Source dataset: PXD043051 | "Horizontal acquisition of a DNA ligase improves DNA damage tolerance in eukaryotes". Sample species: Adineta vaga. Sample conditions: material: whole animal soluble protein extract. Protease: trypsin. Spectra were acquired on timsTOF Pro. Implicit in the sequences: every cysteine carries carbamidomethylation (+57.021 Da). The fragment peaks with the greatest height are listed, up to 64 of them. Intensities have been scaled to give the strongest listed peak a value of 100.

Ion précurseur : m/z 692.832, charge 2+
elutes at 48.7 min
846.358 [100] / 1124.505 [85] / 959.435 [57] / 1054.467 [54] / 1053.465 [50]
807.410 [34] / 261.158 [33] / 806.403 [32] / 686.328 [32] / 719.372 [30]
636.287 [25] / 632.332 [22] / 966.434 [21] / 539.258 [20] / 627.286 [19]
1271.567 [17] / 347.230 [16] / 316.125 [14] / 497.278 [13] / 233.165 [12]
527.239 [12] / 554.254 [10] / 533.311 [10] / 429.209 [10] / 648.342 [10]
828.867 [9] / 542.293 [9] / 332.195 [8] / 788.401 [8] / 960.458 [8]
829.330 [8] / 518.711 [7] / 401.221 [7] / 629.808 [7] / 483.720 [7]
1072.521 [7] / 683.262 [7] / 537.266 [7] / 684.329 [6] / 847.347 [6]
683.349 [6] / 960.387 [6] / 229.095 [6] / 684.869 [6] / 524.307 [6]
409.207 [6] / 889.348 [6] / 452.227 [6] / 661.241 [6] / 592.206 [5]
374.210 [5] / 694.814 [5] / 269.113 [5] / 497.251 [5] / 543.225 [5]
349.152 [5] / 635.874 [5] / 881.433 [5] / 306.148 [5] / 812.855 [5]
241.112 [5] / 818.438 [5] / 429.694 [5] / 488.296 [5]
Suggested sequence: IFASCSADWTVK
Probability correct: 99%
Alternatives: none
Modifications: only the fixed ones; Formula: C62H93N15O19S; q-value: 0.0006; Neutral mass: 1383.649 Da
Fragment assignments:
  233.165 a2
  261.158 b2
  332.195 b3
  347.230 y3
  401.221 b4-H2O
  483.720 y8++
  527.239 y9++
  533.311 y4
  627.286 y11-H2O++
  636.287 y11++
  648.342 y5
  684.329 prec-NH3++
  719.372 y6
  788.401 y7-H2O
  806.403 y7
  807.410 y7 iso1
  966.434 y8
  1053.465 y9
  1054.467 y9 iso1
  1124.505 y10
  1271.567 y11